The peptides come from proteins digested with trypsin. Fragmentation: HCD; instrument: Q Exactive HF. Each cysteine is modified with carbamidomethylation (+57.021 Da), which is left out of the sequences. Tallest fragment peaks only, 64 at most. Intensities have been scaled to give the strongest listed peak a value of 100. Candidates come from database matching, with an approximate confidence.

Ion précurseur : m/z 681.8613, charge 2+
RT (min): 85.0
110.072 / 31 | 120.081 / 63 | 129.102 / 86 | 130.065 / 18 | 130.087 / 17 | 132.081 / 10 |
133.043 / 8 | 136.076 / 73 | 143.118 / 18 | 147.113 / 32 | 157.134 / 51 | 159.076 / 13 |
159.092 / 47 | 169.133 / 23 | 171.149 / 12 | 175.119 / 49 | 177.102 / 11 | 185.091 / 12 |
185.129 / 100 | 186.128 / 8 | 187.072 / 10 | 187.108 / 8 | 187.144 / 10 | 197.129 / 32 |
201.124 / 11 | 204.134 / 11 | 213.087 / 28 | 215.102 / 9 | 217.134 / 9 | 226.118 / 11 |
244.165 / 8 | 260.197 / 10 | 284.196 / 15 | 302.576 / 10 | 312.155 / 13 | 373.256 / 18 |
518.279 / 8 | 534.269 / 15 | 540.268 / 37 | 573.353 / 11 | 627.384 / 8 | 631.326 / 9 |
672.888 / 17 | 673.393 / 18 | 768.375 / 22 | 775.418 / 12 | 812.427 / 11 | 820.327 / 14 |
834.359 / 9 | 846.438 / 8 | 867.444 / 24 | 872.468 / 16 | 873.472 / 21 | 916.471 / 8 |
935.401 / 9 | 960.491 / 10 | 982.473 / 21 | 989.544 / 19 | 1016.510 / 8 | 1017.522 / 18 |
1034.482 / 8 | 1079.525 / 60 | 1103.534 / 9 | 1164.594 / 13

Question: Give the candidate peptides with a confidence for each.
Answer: AIVPDVSYEEIK
Confidence in the match: very strong

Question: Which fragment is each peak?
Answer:
mz,ion
147.113,y1
260.197,y2
518.279,y4
768.375,y6
867.444,y7
982.473,y8
1079.525,y9
540.268,y9++
185.129,b2
284.196,b3
1103.534,b10
129.102,y1-H2O
130.087,y1-NH3
157.134,a2
312.155,internal-VPD
136.076,imm(Y)